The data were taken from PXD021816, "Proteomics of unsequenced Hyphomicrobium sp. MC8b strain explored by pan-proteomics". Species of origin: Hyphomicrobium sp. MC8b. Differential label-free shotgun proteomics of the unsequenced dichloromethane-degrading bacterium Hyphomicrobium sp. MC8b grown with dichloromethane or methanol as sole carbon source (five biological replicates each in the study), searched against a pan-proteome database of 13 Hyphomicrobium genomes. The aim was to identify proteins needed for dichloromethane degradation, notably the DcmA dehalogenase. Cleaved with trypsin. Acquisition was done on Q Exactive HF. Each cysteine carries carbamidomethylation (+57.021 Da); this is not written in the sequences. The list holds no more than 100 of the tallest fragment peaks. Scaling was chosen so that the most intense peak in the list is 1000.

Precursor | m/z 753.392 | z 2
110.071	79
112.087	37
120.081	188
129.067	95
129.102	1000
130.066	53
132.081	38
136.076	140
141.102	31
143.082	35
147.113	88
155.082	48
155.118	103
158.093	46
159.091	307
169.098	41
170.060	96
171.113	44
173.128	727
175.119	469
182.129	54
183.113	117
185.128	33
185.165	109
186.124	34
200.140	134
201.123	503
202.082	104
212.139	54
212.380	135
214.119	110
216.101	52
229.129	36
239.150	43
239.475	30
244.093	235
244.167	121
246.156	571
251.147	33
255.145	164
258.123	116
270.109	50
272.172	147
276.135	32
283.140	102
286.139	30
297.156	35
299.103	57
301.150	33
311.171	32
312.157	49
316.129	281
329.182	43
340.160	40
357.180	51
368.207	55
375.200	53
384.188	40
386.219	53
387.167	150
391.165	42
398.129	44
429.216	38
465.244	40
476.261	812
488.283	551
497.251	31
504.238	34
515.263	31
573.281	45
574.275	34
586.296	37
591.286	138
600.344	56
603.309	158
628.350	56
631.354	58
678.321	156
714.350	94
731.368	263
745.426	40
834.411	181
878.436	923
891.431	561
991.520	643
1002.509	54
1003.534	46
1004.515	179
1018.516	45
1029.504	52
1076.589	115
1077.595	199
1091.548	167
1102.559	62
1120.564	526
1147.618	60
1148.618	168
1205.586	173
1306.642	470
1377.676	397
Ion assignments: 878.44 = y7, 991.52 = y8, 246.16 = y2, 488.28 = y4, 1120.56 = y9, 1306.64 = y10, 175.12 = y1, 1377.68 = y11, 159.09 = imm W, 316.13 = int. WE, 731.37 = y6, 244.09 = int. QD, 120.08 = imm F, 603.31 = y5, 387.17 = int. AWE, 200.14 = b2, 183.11 = b2-NH3, 258.12 = int. AW, 714.35 = y6-NH3, 1102.56 = y9-H2O, 628.35 = b5, 368.21 = b3-H2O, 182.13 = b2-H2O, 375.20 = y3, 386.22 = b3, 357.18 = y6-H2O 2+, 158.09 = y1-NH3, 429.22 = int. WEI, 112.09 = imm R-NH3, 229.13 = y2-NH3, 276.14 = int. FQ, 497.25 = b4-H2O, 515.26 = b4
Assignment: KAWEIFQDIEAR (secure)
Molecular formula: C69H104N18O20 | Theoretical neutral mass: 1504.7674 Da | Intensity explained: 46% | Backbone bonds with an ion: 11 of 11